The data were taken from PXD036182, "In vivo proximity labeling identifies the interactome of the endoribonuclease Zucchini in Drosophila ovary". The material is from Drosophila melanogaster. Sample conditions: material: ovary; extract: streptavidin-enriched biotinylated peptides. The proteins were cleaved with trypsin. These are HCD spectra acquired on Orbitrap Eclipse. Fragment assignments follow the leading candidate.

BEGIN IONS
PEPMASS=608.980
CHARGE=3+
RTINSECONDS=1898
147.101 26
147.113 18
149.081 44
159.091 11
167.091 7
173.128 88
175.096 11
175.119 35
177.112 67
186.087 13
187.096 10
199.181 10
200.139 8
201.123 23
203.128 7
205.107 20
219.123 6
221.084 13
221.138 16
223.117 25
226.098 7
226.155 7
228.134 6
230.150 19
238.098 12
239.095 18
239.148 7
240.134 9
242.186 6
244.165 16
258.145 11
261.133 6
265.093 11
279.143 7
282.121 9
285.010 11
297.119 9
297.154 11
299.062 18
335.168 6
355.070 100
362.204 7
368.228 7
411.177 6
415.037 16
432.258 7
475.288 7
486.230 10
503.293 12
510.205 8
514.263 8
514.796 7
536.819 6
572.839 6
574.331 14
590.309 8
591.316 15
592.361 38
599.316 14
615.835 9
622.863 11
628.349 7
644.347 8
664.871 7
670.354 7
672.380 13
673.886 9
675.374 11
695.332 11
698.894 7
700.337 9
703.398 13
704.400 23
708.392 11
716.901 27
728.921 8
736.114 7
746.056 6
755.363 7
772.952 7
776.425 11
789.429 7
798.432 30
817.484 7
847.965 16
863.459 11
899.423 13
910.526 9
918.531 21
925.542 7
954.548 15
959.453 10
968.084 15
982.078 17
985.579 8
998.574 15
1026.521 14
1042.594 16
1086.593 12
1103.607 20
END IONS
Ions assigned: 175.119 -> y1, 432.258 -> y4, 503.293 -> y5, 574.331 -> y6, 675.374 -> y7, 776.425 -> y8, 863.459 -> y9, 1026.521 -> y10, 258.145 -> b2, 514.263 -> b6, 700.337 -> b7, 240.134 -> b2-H2O, 230.150 -> a2, 159.091 -> immonium W
Peptide: (cam)-TVAGGAWVYSTTAAASVR
Assignment confidence: unlikely
Observed mass: 1823.918 Da